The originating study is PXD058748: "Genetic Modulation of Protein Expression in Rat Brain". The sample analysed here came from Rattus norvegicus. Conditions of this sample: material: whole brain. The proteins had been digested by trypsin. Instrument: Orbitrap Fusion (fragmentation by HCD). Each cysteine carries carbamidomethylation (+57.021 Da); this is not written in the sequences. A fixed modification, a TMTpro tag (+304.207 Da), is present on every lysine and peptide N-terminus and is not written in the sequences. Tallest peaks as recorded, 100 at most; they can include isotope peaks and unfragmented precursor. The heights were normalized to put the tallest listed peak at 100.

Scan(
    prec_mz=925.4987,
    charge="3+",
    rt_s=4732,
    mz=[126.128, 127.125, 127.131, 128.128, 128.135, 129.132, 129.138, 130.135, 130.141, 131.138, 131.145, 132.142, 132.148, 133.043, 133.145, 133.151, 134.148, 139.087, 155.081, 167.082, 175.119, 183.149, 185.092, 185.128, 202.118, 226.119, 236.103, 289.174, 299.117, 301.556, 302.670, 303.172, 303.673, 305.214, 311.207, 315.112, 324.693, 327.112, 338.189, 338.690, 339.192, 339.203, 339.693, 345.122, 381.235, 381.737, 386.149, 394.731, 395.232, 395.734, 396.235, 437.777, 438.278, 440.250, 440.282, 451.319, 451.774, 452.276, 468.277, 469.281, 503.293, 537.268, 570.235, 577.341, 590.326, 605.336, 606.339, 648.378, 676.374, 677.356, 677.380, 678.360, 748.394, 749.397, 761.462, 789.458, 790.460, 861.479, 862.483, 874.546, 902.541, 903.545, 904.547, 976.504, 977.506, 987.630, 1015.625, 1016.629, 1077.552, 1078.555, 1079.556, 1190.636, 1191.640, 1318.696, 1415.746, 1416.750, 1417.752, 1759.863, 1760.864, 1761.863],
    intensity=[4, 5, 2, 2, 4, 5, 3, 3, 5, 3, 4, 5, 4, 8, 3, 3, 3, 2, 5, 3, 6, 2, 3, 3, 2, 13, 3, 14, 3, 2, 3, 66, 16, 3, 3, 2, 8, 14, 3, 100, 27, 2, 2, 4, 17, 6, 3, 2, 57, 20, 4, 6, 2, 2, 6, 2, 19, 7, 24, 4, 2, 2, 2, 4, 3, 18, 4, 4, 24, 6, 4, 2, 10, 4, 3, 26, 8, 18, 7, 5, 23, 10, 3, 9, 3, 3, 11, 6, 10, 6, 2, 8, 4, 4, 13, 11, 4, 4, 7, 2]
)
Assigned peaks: 338.69 b3 2+ | 303.17 b2 2+ | 395.23 b4 2+ | 339.19 b3 2+ isotope | 789.46 b4 | 468.28 b1 | 676.37 b3 | 902.54 b5 | 395.73 b4 2+ isotope | 451.77 b5 2+ | 861.48 y9 | 605.34 b2 | 303.67 b2 2+ isotope | 327.11 internal PSC-H2O | 1415.75 y15 | 226.12 internal PGA | 1015.63 b6 | 1416.75 y15 isotope | 903.55 b5 isotope | 1077.55 y11 | 748.39 y8 | 976.50 y10 | 790.46 b4 isotope | 133.04 C(cam) immonium | 1190.64 y12 | 862.48 y9 isotope | 452.28 b5 2+ isotope | 1760.86 y18 isotope | 1016.63 b6 isotope | 677.36 y7 | 1078.56 y11 isotope | 440.28 a1 | 175.12 y1 | 130.14 reporter | 132.14 reporter | 129.13 reporter | 155.08 internal PG | 127.13 reporter | 874.55 a5 | 131.15 reporter | 1759.86 y18 | 606.34 b2 isotope | 1191.64 y12 isotope | 128.14 reporter | 469.28 b1 isotope | 1417.75 y15 2nd isotope | 1318.70 y14 | 749.40 y8 isotope | 677.38 b3 isotope | 345.12 internal PSC | 577.34 a2 | 648.38 a3 | 396.24 b4 2+ 2nd isotope | 126.13 reporter | 132.15 reporter | 129.14 reporter | 590.33 y6 | 167.08 internal PS-H2O | 305.21 cleaved tag | 761.46 a4 | 134.15 reporter | 130.14 reporter | 131.14 reporter | 133.15 reporter | 185.09 internal PS | 386.15 internal CPGA | 987.63 a6 | 904.55 b5 2nd isotope | 133.15 reporter | 185.13 internal AL | 977.51 y10 isotope | 339.69 b3 2+ 2nd isotope | 315.11 internal CPG | 127.13 reporter | 339.20 internal PGAL | 503.29 y5 | 678.36 y7 isotope | 1761.86 y18 2nd isotope | 1079.56 y11 2nd isotope | 570.24 internal PSCPGA | 128.13 reporter | 440.25 internal PGALT
Assignment: YHALLIPSCPGALTDLASSGSLAR
Confidence in the match: secure
Next best: none close
Modifications: only the fixed ones
Molecular formula: C116[13C]7H201N31[15N]2O37S
Monoisotopic mass: 2773.4757 Da
Share of listed intensity explained: 90%
Backbone bonds with an ion: 17 of 23
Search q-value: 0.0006
From protein: Glutamine amidotransferase-like class 1 domain-containing protein 1 (Gatd1, M0R4Z8)
Organism: Rattus norvegicus